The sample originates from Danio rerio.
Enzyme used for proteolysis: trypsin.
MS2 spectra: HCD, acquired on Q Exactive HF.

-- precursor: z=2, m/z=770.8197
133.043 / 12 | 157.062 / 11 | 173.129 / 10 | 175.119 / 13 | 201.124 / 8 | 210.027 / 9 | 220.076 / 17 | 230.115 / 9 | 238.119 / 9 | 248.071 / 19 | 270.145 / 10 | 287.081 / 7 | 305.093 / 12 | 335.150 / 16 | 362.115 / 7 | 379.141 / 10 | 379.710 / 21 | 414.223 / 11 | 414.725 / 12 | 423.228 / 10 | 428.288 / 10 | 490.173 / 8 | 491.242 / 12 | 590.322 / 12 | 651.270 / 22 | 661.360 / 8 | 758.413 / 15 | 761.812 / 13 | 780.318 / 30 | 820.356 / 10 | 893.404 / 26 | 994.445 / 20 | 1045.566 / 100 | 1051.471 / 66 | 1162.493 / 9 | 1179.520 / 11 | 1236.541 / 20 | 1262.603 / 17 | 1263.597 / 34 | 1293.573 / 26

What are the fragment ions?
175.119  y1 +R
335.150  y2 +C(+57.02)
491.242  y4 +GV
651.270  y5 +C(+57.02)
780.318  y6 +E
893.404  y7 +L
994.445  y8 +T
1051.471  y9 +G
1179.520  y10 +Q
1236.541  y11 +G
1293.573  y12 +G
248.071  b2 +C(+57.02)S
305.093  b3 +G
362.115  b4 +G
490.173  b5 +Q
1162.493  y10-NH3
287.081  b3-H2O
133.043  a1
220.076  a2
761.812  precursor-H2O²⁺

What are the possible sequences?
C(+57.02)SGGQGTLEC(+57.02)GVC(+57.02)R
Match confidence: firm, 99%

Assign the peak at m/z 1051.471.
m/z 1051.471 is assigned as y9, that is, the last 9 residues (GTLECGVCR), charge 1+.

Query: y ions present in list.
y1, y2, y4, y5, y6, y7, y8, y9, y10, y11 and y12.

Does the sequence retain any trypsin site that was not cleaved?
No.